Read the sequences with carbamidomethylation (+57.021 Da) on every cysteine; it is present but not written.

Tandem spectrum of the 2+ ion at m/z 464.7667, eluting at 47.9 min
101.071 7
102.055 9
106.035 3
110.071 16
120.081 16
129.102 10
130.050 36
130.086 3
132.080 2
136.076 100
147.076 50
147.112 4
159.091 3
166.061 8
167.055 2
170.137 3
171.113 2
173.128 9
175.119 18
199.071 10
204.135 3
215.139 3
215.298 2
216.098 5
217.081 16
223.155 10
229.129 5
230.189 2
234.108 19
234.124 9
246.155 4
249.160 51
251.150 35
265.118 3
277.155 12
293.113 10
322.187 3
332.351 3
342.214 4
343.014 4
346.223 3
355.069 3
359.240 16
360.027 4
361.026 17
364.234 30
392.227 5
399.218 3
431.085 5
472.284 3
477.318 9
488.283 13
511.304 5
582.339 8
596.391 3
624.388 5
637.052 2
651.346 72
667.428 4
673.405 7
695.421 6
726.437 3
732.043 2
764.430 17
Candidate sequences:
- IHILFASQ (prob. 99%)
Modifications: none
Monoisotopic mass: 927.5178 Da
Mass error: +1.1 ppm
Bond coverage: 6 of 7
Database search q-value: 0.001
Termini: one end was not made by the enzyme
Order not shown by the fragments: I1-H2
Peaks accounted for: 147.076 -> y1, 234.108 -> y2, 251.150 -> b2, 364.234 -> b3, 477.318 -> b4, 624.388 -> b5, 695.421 -> b6, 130.050 -> y1-NH3, 216.098 -> y2-H2O, 217.081 -> y2-NH3, 399.218 -> y7-H2O++, 346.223 -> b3-H2O, 223.155 -> a2, 596.391 -> a5, 667.428 -> a6, 511.304 -> internal HILF, 101.071 -> immonium Q, 110.071 -> immonium H, 120.081 -> immonium F

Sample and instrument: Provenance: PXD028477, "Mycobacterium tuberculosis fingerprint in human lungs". The study's record names Homo sapiens and Mycobacterium tuberculosis H37Rv. Conditions of this sample: material: exhaled breath condensate; extract: total protein, trypsin digest. Digested with trypsin. Spectrometer: Q Exactive HF-X.